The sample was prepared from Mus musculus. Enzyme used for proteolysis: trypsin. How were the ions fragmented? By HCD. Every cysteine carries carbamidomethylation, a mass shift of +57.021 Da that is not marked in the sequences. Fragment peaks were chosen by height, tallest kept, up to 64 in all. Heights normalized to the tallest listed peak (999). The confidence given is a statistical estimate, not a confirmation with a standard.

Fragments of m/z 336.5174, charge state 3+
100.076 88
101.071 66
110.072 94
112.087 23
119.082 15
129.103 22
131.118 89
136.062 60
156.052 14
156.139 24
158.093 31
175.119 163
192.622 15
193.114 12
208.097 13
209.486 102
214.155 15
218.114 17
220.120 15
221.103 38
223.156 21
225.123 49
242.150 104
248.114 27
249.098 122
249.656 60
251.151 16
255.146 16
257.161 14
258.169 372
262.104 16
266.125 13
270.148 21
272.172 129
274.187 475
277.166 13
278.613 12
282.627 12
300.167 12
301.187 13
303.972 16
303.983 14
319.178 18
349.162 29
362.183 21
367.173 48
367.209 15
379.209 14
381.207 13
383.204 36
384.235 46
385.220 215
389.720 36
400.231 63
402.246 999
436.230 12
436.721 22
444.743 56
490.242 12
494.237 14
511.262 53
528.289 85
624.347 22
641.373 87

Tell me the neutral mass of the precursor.
Subtract 1.00728 from the m/z and multiply the result by 3: 1006.530 Da.

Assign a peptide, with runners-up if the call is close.
TQHIQQPR
Estimated probability: 0.99
Other contenders: none found

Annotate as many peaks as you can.
- 101.07: Imm-Q
- 110.07: Imm-H
- 112.09: Imm-R-17
- 158.09: y1-17
- 175.12: y1
- 255.15: y2-17
- 272.17: y2
- 349.16: b3-18
- 367.17: b3
- 379.21: int. QHI
- 381.21: y6-17^2
- 383.20: y3-17
- 389.72: y6^2
- 400.23: y3
- 511.26: y4-17
- 528.29: y4
- 624.35: y5-17
- 641.37: y5

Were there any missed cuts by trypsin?
No site was missed.

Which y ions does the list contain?
y1, y2, y3, y4, y5 and y6.

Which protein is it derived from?
Death-associated protein 1 (Dap, Q91XC8), residues 94 to 101.

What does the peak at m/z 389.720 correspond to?
The signal at m/z 389.720 corresponds to y6^2, namely the last 6 residues (HIQQPR), charge 2+.